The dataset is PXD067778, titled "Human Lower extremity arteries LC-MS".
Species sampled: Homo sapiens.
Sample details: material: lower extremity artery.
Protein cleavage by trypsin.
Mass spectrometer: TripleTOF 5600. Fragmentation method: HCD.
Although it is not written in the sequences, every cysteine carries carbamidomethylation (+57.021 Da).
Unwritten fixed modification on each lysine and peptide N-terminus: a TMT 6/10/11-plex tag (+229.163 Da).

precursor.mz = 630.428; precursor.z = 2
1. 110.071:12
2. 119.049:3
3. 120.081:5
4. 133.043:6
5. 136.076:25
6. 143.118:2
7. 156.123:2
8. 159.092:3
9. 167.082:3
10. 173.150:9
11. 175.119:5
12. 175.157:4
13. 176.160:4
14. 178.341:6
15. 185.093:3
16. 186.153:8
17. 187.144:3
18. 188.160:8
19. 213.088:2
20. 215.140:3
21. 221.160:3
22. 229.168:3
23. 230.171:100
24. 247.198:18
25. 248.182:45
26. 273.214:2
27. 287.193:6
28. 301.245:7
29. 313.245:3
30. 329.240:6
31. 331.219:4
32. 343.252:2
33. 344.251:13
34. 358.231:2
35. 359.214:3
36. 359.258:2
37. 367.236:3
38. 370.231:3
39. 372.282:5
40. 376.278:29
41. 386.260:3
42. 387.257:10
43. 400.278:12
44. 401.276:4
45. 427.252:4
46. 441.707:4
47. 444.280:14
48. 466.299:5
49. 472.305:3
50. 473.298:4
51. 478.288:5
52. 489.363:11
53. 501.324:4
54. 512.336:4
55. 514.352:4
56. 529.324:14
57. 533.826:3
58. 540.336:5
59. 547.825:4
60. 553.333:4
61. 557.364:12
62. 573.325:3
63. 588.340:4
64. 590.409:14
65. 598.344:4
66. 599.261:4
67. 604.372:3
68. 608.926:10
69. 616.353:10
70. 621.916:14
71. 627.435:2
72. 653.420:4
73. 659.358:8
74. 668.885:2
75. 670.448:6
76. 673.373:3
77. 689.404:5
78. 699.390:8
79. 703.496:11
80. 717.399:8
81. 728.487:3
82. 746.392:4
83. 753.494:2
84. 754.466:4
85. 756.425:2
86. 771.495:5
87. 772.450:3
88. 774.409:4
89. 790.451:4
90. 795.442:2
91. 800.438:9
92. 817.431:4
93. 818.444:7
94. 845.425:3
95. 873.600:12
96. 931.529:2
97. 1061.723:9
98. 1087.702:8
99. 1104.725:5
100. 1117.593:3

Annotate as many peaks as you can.
tag ion = 230.171, a1 = 359.258, y1 = 376.278, b1 = 387.257, y5-17(2+) = 400.278, b2-17 = 427.252, b2 = 444.280, y2 = 489.363, b3-17 = 540.336, b3 = 557.364, y3 = 590.409, parent-17(2+) = 621.916, b4-17 = 653.420, b4 = 670.448, y4 = 703.496, b5-18 = 753.494, b5-17 = 754.466, b5 = 771.495, y6 = 873.600

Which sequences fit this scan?
R[Deamidated]GILTLK
Confidence in the match: 0.90

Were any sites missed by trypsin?
None present.